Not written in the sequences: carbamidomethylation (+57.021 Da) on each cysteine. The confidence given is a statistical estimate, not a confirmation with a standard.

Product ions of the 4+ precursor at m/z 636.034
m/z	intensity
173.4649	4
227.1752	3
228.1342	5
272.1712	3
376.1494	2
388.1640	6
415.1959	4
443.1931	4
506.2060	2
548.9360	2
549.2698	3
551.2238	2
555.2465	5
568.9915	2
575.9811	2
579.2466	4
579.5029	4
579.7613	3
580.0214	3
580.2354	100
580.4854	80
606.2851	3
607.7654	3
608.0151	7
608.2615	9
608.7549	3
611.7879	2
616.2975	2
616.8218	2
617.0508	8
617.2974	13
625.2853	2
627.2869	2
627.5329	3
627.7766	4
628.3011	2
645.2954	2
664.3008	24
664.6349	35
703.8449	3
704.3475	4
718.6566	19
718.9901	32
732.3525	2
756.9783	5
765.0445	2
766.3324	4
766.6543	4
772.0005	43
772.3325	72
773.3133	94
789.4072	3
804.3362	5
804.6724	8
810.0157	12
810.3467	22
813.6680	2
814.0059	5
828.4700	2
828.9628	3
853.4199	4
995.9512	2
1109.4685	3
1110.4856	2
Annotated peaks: y18^3+ isotope 772.3325, y18^3+ 772.0005, y16^3+ isotope 664.6349, y17^3+ isotope 718.9901, y16^3+ 664.3008, y19^3+ isotope 810.3467, y17^3+ 718.6566, y19^3+ 810.0157, y19^4+ 2nd isotope 608.2615, y19^4+ isotope 608.0151, b3 388.1640, b2 228.1342, y8^2+ 555.2465, y11^2+ isotope 704.3475, y11^2+ 703.8449, y13^3+ isotope 549.2698, y19^4+ 607.7654, y4 606.2851, y15^3+ 645.2954, y16^2+ 995.9512, b4 551.2238, y13^3+ 548.9360, y9^2+ 611.7879
Matches: {"INCYGCETHALLPYDQYMHR": 0.99}
Theoretical neutral mass: 2540.1035 Da
Share of listed intensity explained: 44%
Cleavages seen: 10 of 19
Protein: Glucose-6-phosphate isomerase (Gpi, P06745)
Residues: 328-347
Species: Mus musculus
Neutral mass: 2540.107 Da
Specificity: one end was not made by the enzyme
Residues whose order the peaks leave open: C6-E7, T8-H9, A10-L11, P13-Q16, Y17-R20

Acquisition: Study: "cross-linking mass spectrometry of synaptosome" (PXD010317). The sample was obtained from Mus musculus. Experimental condition: run type: fraction series; strain: C57BL/6; material: hippocampus; extract: synaptosome fraction; treatment: DSSO cross-linking; fraction: SCX fraction 18. For digestion, trypsin was used. Mass spectrometer LTQ Orbitrap Elite, fragmentation CID.